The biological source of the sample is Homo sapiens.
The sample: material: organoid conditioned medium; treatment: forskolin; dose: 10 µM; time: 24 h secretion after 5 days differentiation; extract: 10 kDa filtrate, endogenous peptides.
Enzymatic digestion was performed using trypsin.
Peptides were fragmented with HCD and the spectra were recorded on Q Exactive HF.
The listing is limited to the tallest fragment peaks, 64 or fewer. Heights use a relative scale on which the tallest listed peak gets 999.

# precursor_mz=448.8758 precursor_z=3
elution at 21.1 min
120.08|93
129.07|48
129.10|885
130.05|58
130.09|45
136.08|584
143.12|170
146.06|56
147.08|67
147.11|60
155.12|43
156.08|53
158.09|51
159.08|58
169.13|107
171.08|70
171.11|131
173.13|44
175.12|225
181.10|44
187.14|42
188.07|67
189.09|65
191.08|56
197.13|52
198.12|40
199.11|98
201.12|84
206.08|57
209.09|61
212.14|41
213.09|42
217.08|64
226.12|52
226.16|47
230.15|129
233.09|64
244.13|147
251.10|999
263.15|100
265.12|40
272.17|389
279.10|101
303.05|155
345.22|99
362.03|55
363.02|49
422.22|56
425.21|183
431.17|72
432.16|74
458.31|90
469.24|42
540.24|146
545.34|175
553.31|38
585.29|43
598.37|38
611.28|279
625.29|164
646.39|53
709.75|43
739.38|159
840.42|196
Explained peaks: 136.08 = immonium Y; 158.09 = y(1)-NH3; 175.12 = y(1); 251.10 = a(2); 279.10 = b(2); 425.21 = y(3); 469.24 = y(8)^2+; 540.24 = y(4); 611.28 = y(5); 739.38 = y(6); 840.42 = y(7)
Putative IDs:
- DYEPTKADSYR: high, 99%
Mods: none
Chemical formula: C58H85N15O22
Monoisotopic mass: 1343.5994 Da
Precursor error: +4.6 ppm
Cleavages seen: 8 of 10
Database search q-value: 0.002
Order taken from the database: D1-Y2, S9-Y10